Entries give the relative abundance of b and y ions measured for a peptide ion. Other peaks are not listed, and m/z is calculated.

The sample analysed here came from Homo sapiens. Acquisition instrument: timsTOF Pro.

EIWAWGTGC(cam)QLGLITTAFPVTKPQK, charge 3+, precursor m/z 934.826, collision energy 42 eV
```
399.2476:1413 y7++
429.2133:2827 b3
500.2504:7826 b4
500.3191:3479 y4
558.8242:5107 y10++
601.3668:5976 y5
609.3481:4455 y11++
686.3297:6196 b5
700.4352:3369 y6
743.3511:7172 b6
750.9429:9999 y14++
797.4880:8803 y7
807.4849:5761 y15++
944.5564:1196 y8
1059.0748:3261 y20++
1152.1145:6196 y21++
1187.6331:6196 y22++
1280.6727:8476 y23++
1330.7729:4021 y12
```

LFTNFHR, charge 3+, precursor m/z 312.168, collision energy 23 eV
```
261.1598:4606 b2
312.1779:9325 y2
337.6721:6630 y5++
459.2463:9999 y3
573.2892:8427 y4
674.3369:6518 y5
```

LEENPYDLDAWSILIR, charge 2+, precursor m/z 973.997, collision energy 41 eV
```
243.1339:2968 b2
288.2030:3881 y2
372.1765:3562 b3
401.2871:9999 y3
486.2195:7216 b4
514.3712:2693 y4
583.2722:2512 b5
601.4032:8217 y5
746.3356:4108 b6
787.4825:4018 y6
858.5196:4338 y7
861.3625:1278 b7
973.5466:5341 y8
974.4465:3515 b8
1086.6306:2739 y9
1089.4735:1826 b9
1160.5106:2876 b10
1201.6576:3881 y10
1346.5900:1187 b11
1364.7208:1644 y11
1461.7737:2693 y12
1575.8165:502 y13
1704.8591:1918 y14
```

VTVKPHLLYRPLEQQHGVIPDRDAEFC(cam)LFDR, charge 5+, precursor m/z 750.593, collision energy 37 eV
```
428.2867:4375 b4
662.3984:9999 b6
664.8062:4643 y10++
710.3290:3303 y5
770.8461:9286 y12++
827.3881:8305 y13++
857.3975:4643 y6
902.0174:7055 b15++
905.4330:4643 y15++
973.9625:5712 y16++
986.4400:5356 y7
1037.9918:5087 y17++
1048.5918:893 b18++
1057.4772:2142 y8
```

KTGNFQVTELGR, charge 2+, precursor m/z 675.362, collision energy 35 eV
```
230.1499:9999 b2
474.2671:2038 y4
548.2827:4951 b5
575.3148:4077 y5
674.3832:5825 y6
676.3413:5727 b6
802.4418:1165 y7
949.5101:4077 y8
1063.5531:1068 y9
1120.5746:3010 y10
1221.6222:1165 y11
```

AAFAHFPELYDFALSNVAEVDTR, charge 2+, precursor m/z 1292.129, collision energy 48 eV
```
276.1666:7919 y2
391.1936:9999 y3
490.2620:6752 y4
498.2459:7660 b5
645.3143:9608 b6
990.4850:6884 y9
1147.5571:4545 b10
1262.5841:8959 b11
1321.6747:7143 y12
```